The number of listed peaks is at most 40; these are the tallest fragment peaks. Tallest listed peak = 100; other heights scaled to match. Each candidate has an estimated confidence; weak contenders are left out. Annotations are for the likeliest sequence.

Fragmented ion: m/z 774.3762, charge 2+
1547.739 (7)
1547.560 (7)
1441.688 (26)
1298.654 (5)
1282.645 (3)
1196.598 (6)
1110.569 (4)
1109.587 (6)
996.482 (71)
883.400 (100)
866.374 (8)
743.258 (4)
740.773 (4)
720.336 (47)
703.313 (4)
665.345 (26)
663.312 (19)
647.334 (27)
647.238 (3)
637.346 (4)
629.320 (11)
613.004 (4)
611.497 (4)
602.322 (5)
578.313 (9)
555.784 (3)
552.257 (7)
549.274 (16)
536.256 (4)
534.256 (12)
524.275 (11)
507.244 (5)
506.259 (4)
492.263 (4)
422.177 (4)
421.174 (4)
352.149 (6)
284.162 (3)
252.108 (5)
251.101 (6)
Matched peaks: 549.274 = y5+; 663.312 = y6+; 720.336 = y7+; 883.400 = y8+; 996.482 = y9+; 1196.598 = y11+; 251.101 = b2+; 352.149 = b3+; 552.257 = b5+; 665.345 = b6+; 703.313 = y7-NH3+; 866.374 = y8-NH3+; 534.256 = b5-H2O+; 647.334 = b6-H2O+; 1547.739 = p+
Likeliest peptide: SYTSLLYGNGPGYR
P(correct): 99%
Molecular formula: C70H102N18O22 | Bonds covered: 7 of 13 | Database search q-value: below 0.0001 | Species: Bos taurus | Order not fixed by the main ion series: S1-Y2, S4-L5, G10-R14

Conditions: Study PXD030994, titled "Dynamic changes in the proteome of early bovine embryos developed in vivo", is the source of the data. In terms of species, the sample is from Bos taurus. Experimental condition: strain: Holstein (donor dams); material: pooled embryos; setting: developed in vivo; time: blastocyst. Proteolysis was carried out with trypsin. MS/MS acquired on timsTOF Pro.